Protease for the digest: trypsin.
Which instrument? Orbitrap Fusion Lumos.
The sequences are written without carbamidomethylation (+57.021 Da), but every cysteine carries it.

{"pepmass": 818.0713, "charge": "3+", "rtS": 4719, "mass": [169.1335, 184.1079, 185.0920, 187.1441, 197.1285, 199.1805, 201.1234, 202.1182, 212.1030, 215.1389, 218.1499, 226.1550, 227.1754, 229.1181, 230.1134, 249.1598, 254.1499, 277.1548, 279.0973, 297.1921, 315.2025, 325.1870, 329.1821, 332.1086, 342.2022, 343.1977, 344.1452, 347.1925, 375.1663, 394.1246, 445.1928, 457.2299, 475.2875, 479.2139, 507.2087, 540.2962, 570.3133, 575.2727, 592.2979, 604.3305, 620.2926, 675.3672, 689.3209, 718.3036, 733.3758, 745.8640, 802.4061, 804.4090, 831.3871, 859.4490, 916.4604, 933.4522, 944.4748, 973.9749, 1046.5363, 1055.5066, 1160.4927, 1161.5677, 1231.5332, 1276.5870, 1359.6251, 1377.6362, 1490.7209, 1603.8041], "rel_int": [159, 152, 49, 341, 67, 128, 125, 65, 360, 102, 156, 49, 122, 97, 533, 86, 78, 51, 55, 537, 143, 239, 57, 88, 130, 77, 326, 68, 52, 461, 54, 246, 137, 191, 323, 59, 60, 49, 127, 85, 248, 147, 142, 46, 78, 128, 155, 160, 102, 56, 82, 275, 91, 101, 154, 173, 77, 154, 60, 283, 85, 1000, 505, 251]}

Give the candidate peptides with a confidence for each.
AGTIYDDILITDDIEEAEKEAK - confident

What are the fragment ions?
int TI-CO (187.1441), int TI-H2O (197.1285), int IL-CO (199.1805), y2-NH3 (201.1234), a3 (202.1182), b3-H2O (212.1030), int TI (215.1389), y2 (218.1499), int IL (227.1754), int DI (229.1181), b3 (230.1134), int IY-CO (249.1598), int IY (277.1548), int YD (279.0973), a4 (315.2025), b4-H2O (325.1870), y3-H2O (329.1821), int TDD (332.1086), int DIL (342.2022), b4 (343.1977), int DDI (344.1452), y3 (347.1925), int YDD (394.1246), int ITDD (445.1928), int DDIL (457.2299), y4 (475.2875), int IYDD (507.2087), y5 (604.3305), y6 (675.3672), y12²⁺ (689.3209), b7-H2O (718.3036), y13²⁺ (745.8640), y14²⁺ (802.4061), y7 (804.4090), b8-H2O (831.3871), y16²⁺ (916.4604), y8 (933.4522), b9-H2O (944.4748), y17²⁺ (973.9749), y9 (1046.5363), y18²⁺ (1055.5066), y10 (1161.5677), y11 (1276.5870), y12-H2O (1359.6251), y12 (1377.6362), y13 (1490.7209), y14 (1603.8041)